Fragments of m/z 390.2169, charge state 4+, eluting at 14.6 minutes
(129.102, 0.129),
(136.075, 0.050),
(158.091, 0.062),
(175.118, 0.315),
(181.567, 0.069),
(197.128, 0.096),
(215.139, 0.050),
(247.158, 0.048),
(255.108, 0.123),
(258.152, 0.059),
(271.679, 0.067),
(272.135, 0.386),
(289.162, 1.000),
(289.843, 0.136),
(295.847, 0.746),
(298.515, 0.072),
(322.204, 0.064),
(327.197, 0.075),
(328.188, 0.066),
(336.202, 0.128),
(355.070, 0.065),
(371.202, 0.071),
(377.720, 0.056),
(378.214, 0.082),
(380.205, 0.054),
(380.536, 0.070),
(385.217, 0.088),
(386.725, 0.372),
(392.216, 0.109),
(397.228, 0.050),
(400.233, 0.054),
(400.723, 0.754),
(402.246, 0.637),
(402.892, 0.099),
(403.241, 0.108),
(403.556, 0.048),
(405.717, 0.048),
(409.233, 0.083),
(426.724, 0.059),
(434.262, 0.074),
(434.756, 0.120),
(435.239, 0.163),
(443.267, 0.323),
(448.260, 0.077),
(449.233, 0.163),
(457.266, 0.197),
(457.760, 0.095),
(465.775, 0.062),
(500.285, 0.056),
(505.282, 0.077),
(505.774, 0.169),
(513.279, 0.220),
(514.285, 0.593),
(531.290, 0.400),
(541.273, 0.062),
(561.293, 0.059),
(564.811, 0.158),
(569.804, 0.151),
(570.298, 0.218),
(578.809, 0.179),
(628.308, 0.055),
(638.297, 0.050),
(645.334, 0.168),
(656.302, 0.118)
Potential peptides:
#1 RRTKEEINELNR (99%)
PTMs: none; Theoretical neutral mass: 1556.8383 Da; Error: +0.1 ppm; Share of listed intensity explained: 58%; Bond coverage: 8 of 11
Annotation:
158.09: y1-NH3
175.12: y1
271.68: b4++
272.14: y2-NH3
289.16: y2
327.20: b5-H2O++
336.20: b5++
371.20: y6-NH3++
385.22: y3-NH3
397.23: b3-NH3
400.72: b6++
402.25: y3
448.26: b7-H2O++
457.27: b7++
505.28: b8-H2O++
505.77: b8-NH3++
513.28: y4-H2O
514.29: b8++
531.29: y4
569.80: b9-H2O++
570.30: b9-NH3++
578.81: b9++
628.31: y5-NH3
645.33: y5

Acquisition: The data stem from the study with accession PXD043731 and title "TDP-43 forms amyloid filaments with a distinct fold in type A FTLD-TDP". Taxon: Homo sapiens. The digestion used chymotrypsin. MS2 spectra: HCD, acquired on Orbitrap Eclipse.